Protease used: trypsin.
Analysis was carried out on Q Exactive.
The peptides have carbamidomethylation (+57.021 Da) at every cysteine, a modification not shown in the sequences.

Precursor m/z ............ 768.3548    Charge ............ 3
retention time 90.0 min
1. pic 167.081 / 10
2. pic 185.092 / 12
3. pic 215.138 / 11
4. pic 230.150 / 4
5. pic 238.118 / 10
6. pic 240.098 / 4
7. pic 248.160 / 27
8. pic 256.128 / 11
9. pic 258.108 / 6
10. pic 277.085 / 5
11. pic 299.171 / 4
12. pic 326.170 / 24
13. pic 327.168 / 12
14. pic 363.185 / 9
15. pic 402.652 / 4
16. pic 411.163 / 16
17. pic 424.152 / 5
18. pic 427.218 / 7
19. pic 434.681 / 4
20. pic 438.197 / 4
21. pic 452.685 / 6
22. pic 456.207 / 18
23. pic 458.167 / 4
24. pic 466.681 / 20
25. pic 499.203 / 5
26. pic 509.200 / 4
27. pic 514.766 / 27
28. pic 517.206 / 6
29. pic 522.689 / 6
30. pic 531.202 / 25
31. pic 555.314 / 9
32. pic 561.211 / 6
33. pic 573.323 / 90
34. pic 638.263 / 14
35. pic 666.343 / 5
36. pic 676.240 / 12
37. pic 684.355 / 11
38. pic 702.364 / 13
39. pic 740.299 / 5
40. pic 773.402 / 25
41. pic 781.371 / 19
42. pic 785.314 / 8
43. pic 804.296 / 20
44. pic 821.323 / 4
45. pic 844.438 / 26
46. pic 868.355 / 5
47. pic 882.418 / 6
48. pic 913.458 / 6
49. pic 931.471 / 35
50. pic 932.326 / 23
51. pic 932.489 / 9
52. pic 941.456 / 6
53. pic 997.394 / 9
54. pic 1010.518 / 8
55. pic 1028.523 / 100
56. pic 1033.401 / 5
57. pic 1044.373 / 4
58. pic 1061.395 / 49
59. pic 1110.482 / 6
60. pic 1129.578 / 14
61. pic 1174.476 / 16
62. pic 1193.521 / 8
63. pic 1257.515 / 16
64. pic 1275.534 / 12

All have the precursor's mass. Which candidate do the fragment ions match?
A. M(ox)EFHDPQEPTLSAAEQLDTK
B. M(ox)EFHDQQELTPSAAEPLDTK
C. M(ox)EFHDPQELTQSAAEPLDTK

B, which is M(ox)EFHDQQELTPSAAEPLDTK. b and y ions matched to peaks: 6 for A, 22 for B and 11 for C.

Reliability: 0.99
Peak annotations: 248.160: y2; 363.185: y3; 573.323: y5; 702.364: y6; 773.402: y7; 844.438: y8; 931.471: y9; 1028.523: y10; 514.766: y10^2+; 1129.578: y11; 277.085: b2; 424.152: b3; 561.211: b4; 676.240: b5; 804.296: b6; 402.652: b6^2+; 466.681: b7^2+; 1061.395: b8; 531.202: b8^2+; 1174.476: b9; 1275.534: b10; 638.263: b10^2+; 230.150: y2-18; 555.314: y5-18; 684.355: y6-18; 913.458: y9-18; 1010.518: y10-18; 740.299: b6-64; 868.355: b7-64; 458.167: b7-17^2+; 997.394: b8-64; 1044.373: b8-17; 522.689: b8-17^2+; 1110.482: b9-64; 1257.515: b10-18; 1033.401: a8; 167.081: int. PS-18; 185.092: int. PS; 215.138: int. LT; 238.118: int. PSA-18; 240.098: int. QE-18; 256.128: int. PSA; 258.108: int. QE; 326.170: int. PLD; 327.168: int. PSAA; 427.218: int. PLDT; 456.207: int. PSAAE